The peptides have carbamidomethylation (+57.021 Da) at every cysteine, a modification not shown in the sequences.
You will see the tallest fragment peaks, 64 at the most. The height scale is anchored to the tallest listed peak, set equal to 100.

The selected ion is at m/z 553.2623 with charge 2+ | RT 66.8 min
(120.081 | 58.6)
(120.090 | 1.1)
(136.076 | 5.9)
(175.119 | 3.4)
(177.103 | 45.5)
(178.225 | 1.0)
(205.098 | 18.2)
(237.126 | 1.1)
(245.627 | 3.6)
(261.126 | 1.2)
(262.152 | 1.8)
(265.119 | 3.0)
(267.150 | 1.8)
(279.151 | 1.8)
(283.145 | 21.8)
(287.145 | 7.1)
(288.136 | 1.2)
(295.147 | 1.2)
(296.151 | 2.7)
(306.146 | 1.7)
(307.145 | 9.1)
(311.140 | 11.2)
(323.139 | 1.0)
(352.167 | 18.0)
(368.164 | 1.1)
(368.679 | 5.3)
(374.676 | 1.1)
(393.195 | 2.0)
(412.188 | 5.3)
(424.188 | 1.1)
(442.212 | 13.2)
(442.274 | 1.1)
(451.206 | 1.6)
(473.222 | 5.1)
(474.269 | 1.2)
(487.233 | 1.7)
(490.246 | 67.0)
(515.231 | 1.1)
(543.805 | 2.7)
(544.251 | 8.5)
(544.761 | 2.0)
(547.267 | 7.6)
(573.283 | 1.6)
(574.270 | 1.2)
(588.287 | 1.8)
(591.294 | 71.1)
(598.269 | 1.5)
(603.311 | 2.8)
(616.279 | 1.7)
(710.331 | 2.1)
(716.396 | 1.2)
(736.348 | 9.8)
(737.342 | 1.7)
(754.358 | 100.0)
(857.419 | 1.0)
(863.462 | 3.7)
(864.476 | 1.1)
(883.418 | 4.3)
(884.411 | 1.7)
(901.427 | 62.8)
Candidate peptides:
* GFFYTPMSR - 99%
Modifications: none | Formula: C52H72N12O13S | Backbone bonds with an ion: 7 of 8 | From protein: Insulin-2 (Ins2, P01326)
Fragment annotation:
mz,ion
754.36,y6
591.29,y5
490.25,y4
901.43,y7
120.08,imm F
177.10,a2
283.15,FY-CO internal
205.10,b2
352.17,b3
442.21,y7-H2O^2
311.14,FY internal
736.35,y6-H2O
287.15,y5-H2O^2
136.08,imm Y
368.68,y6-H2O^2
412.19,FYT internal
473.22,y4-NH3
883.42,y7-H2O
245.63,y4^2
175.12,y1
265.12,YT internal
296.15,y5^2
393.20,y3
588.29,a5
262.15,y2
267.15,FF-CO internal
616.28,b5
487.23,a4
573.28,y5-H2O
598.27,b5-H2O
295.15,FF internal
574.27,y5-NH3
237.13,YT-CO internal
515.23,b4

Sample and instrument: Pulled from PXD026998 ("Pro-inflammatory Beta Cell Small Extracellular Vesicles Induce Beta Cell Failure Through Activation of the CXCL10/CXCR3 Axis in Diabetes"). Sample species: Mus musculus. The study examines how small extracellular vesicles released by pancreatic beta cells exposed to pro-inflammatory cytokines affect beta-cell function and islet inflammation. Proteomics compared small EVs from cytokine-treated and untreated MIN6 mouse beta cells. Recorded for this sample: strain: MIN6; material: small extracellular vesicles from beta cells. Peptides were produced with trypsin as the protease. MS instrument: Orbitrap Fusion Lumos | fragmentation: HCD.